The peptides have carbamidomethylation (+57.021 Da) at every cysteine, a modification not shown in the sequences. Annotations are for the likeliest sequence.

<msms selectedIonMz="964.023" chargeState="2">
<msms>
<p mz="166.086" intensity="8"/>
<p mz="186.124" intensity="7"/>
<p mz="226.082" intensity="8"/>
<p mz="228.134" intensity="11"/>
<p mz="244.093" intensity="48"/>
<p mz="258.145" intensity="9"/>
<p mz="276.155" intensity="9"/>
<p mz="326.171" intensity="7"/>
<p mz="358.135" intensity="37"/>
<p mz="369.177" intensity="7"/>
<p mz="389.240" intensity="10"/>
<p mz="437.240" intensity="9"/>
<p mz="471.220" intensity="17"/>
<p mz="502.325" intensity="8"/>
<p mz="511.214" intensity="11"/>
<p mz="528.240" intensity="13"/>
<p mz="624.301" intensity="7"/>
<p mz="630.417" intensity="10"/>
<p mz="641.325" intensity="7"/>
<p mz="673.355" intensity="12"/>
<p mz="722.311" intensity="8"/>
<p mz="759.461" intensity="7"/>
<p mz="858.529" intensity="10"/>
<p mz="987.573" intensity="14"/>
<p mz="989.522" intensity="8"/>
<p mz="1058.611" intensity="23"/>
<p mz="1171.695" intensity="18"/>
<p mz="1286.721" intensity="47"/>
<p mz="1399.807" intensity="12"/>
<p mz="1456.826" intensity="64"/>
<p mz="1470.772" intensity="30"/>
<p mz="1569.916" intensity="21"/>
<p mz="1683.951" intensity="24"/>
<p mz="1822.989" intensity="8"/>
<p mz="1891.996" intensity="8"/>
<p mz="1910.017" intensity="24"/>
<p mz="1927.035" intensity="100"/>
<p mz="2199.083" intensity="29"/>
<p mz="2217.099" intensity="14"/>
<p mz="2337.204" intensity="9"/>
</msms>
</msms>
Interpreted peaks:
* 226.082 = b2-H2O
* 228.134 = internal-NL
* 244.093 = b2
* 258.145 = y2-H2O
* 276.155 = y2
* 358.135 = b3
* 389.240 = y3
* 471.220 = b4
* 502.325 = y4
* 511.214 = b5-NH3
* 528.240 = b5
* 624.301 = b6-NH3
* 630.417 = y5
* 641.325 = b6
* 759.461 = y6
* 858.529 = y7
* 987.573 = y8
* 1058.611 = y9
* 1171.695 = y10
* 1286.721 = y11
* 1399.807 = y12
* 1456.826 = y13
* 1569.916 = y14
* 1683.951 = y15
* 1927.035 = parent
Proposed peptide: NENLGIDLAEVEKLLEK
Probability: 99%
Modified residues: none
Elemental formula: C84H143N21O30
Protein match: Spectrin beta chain (NEMVEDRAFT_v1g165235, A7S1C0)
Position in protein: 2022-2038
Protein's organism: Nematostella vectensis
Observed mass: 1926.031 Da

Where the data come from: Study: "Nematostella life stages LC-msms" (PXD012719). Origin (species): Nematostella vectensis. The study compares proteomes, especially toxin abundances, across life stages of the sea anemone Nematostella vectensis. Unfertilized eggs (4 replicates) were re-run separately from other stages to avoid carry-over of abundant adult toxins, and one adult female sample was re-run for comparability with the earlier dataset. The protease here was trypsin. Spectra from Q Exactive. Fragment peaks have been charge-reduced to 1+ wherever their charge could be determined.